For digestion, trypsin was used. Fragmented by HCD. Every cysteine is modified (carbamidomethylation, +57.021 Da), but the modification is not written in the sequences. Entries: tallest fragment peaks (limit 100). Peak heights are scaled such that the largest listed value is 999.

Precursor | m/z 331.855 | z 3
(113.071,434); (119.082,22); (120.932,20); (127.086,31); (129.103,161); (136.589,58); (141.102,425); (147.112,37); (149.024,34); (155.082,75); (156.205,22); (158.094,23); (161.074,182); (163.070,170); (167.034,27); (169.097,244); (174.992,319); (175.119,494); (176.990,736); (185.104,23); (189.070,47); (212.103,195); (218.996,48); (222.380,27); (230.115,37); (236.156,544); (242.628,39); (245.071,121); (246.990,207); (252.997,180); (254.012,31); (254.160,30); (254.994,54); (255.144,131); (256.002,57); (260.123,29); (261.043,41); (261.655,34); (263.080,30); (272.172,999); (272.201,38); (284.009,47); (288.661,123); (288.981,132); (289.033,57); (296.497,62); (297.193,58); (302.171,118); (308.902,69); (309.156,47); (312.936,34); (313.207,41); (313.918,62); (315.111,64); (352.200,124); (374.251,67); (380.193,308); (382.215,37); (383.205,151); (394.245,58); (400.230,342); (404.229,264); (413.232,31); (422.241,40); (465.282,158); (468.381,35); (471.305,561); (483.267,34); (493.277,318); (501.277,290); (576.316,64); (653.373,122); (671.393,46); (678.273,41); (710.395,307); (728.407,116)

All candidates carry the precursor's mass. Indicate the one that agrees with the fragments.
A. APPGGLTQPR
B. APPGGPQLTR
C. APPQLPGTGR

A: APPGGLTQPR.

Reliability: high
Peak annotations: int PG-CO = 127.086; y2++ = 136.589; a2 = 141.102; int PG = 155.082; y1-NH3 = 158.094; b2 = 169.097; y1 = 175.119; int PGG = 212.103; int TQ = 230.115; y4-NH3++ = 242.628; y2-H2O = 254.160; y2-NH3 = 255.144; y2 = 272.172; int PPGG = 309.156; a5 = 352.200; b5 = 380.193; y3-NH3 = 383.205; y3 = 400.230; y8-H2O++ = 404.229; y8++ = 413.232; int PPGGL = 422.241; a6 = 465.282; y4-H2O = 483.267; b6 = 493.277; y4 = 501.277; b7-H2O = 576.316; y6-H2O = 653.373; y7-H2O = 710.395; y7 = 728.407